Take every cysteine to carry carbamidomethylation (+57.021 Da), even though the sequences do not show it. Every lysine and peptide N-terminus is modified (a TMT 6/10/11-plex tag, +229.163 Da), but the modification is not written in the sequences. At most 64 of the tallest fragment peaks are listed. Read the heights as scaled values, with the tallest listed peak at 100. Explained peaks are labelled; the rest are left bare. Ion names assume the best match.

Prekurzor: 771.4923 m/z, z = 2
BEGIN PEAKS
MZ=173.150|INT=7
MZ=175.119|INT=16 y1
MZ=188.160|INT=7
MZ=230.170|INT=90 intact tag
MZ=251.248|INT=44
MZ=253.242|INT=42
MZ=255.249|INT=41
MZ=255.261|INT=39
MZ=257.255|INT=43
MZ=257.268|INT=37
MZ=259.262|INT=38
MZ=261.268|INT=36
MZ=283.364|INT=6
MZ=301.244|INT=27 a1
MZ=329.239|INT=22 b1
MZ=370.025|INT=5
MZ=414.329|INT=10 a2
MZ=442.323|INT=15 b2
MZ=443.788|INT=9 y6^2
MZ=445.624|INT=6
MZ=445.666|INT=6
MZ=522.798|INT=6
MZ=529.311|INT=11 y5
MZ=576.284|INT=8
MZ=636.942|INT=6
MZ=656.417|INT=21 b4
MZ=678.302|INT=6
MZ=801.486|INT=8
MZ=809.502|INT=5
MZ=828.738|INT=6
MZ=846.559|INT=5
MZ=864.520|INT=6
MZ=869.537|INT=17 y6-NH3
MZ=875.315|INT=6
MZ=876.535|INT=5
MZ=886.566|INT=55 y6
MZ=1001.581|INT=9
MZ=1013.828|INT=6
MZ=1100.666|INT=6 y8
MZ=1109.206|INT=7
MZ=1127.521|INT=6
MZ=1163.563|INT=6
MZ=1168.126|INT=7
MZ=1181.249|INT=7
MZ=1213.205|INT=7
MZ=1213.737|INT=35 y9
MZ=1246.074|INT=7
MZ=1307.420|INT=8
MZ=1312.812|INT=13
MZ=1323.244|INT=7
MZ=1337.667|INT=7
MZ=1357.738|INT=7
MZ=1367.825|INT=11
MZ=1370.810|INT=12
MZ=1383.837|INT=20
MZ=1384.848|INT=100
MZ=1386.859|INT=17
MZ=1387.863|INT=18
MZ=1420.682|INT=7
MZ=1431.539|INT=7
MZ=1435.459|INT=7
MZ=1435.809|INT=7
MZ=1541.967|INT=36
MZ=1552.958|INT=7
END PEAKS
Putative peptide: VIVDKPVSAR, high, 90%
Elemental formula: C64[13C]8H126N16[15N]2O18 | Mass error: -0.4 ppm | Matched intensity: 30% | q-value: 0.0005 | Observed mass: 1540.970 Da

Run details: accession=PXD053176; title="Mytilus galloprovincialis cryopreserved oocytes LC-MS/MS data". Taxonomy: Mytilus galloprovincialis. Conditions of this sample: material: oocytes; multiplexed conditions: seawater control, DMSO 1.5 M, ethylene glycol 1.5 M, each cryoprotectant with flash freezing or monitored slow freezing; fraction: 7. The peptides come from proteins digested with trypsin. Source instrument: LTQ Orbitrap Elite.